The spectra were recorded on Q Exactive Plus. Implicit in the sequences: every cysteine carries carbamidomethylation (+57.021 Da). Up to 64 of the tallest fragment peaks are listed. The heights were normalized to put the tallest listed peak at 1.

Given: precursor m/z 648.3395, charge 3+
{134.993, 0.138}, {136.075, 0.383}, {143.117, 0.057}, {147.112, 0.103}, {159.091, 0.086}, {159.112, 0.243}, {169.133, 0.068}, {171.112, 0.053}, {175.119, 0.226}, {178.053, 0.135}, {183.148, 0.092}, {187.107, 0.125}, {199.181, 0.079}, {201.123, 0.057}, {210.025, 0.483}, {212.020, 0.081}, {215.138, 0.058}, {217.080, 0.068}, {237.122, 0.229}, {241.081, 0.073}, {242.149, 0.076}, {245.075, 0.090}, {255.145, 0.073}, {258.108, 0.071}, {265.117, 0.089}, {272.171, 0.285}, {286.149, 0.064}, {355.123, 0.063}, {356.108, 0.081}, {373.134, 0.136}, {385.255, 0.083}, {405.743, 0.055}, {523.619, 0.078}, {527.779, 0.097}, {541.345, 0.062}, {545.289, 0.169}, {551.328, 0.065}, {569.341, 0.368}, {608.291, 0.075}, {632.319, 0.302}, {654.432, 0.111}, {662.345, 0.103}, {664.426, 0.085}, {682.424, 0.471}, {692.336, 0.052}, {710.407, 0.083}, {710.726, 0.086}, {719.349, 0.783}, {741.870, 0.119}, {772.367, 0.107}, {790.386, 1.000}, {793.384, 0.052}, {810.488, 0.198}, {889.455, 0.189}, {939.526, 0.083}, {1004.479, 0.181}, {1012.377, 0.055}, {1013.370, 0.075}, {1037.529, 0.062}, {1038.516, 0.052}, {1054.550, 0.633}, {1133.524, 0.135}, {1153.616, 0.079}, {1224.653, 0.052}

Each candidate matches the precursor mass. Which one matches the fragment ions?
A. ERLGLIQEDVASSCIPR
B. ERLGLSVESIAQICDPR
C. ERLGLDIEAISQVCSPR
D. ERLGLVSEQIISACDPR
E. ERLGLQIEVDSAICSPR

A = ERLGLIQEDVASSCIPR.

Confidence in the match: very strong, 99%
Ion assignments: 175.12 -> y1 | 272.17 -> y2 | 385.26 -> y3 | 545.29 -> y4 | 632.32 -> y5 | 719.35 -> y6 | 790.39 -> y7 | 889.46 -> y8 | 1004.48 -> y9 | 1133.52 -> y10 | 286.15 -> b2 | 569.34 -> b5 | 682.42 -> b6 | 810.49 -> b7 | 405.74 -> b7^2 | 939.53 -> b8 | 1054.55 -> b9 | 527.78 -> b9^2 | 1153.62 -> b10 | 1224.65 -> b11 | 255.15 -> y2-NH3 | 551.33 -> b5-H2O | 1037.53 -> b9-NH3 | 541.35 -> a5 | 654.43 -> a6 | 143.12 -> int LG-CO | 171.11 -> int LG | 217.08 -> int ED-CO | 242.15 -> int IQ | 245.08 -> int ED | 258.11 -> int QE | 355.12 -> int QED-H2O | 373.13 -> int QED | 1038.52 -> b9-NH3+i